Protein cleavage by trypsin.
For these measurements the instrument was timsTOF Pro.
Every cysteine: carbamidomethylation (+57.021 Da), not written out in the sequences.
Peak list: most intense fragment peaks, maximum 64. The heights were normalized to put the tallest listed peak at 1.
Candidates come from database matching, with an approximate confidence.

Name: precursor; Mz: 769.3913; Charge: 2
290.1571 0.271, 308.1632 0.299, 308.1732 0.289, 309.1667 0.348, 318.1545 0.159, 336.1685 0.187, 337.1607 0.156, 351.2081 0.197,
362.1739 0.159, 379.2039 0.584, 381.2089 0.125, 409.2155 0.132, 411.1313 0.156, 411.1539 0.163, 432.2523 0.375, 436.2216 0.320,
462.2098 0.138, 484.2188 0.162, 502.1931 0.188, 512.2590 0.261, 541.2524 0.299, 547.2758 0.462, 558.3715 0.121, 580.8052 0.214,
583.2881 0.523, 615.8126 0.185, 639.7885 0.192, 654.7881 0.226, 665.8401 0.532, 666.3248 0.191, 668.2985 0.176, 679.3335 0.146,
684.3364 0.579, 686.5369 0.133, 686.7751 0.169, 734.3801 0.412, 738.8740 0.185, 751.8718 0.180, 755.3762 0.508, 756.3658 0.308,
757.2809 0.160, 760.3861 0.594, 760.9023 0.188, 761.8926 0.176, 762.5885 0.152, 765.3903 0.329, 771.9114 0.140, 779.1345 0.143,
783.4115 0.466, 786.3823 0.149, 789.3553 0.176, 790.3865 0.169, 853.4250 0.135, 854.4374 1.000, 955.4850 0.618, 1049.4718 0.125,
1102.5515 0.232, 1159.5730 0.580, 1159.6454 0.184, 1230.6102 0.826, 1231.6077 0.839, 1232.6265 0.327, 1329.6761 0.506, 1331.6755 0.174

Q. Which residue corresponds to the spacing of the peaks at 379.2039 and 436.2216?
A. gap=57.0177; residue=glycine (G); residue mass=57.0215

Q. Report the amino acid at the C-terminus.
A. R, that is, arginine.

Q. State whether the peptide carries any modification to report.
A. No.

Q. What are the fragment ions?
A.
* 290.1571 = b3-H2O
* 308.1732 = b3
* 351.2081 = a4
* 379.2039 = b4
* 409.2155 = int. TVAH
* 432.2523 = y4
* 436.2216 = b5
* 547.2758 = y5
* 583.2881 = b6
* 615.8126 = y12++
* 666.3248 = b7-H2O
* 684.3364 = b7
* 755.3762 = y7
* 760.3861 = parent-H2O++
* 765.3903 = b8-H2O
* 783.4115 = b8
* 854.4374 = b9
* 955.4850 = y9
* 1102.5515 = y10
* 1159.5730 = y11
* 1230.6102 = y12
* 1231.6077 = y12 isotope
* 1329.6761 = y13

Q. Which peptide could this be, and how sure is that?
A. AHVAGFTVAHDVSAR
Chance of being right: 0.99
Lower-ranked matches: -